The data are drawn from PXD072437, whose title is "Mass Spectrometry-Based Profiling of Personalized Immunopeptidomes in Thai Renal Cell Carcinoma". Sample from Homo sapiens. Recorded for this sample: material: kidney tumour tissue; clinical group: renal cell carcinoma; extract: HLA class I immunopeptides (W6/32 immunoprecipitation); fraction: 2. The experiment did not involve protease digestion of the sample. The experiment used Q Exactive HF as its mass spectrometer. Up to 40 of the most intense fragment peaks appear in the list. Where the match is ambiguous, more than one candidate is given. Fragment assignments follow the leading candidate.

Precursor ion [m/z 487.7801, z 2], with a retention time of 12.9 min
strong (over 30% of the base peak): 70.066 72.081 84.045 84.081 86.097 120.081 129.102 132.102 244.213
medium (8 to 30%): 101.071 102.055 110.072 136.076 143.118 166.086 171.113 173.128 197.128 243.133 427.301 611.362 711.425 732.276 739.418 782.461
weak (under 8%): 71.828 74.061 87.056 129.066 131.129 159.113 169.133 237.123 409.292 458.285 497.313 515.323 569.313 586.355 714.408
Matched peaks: y1 +I 132.102 | b5 515.323 | b6 +A 586.355 | b7 +Q 714.408 | y2-H2O 243.133 | b5-H2O 497.313 | imm V 72.081 | imm E-H2O 84.045 | imm K-NH3 84.081 | imm L/I 86.097 | imm Q 101.071 | imm E 102.055
ID: KVSSIAQEI
Confidence: firm
Calculated monoisotopic mass: 973.5444 Da | Precursor mass error: +1.3 ppm | Share of listed intensity explained: 46% | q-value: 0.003 | Source protein: Rap guanine nucleotide exchange factor 5 (RAPGEF5, Q92565) | Taxon: Homo sapiens | Precursor neutral mass: 973.546 Da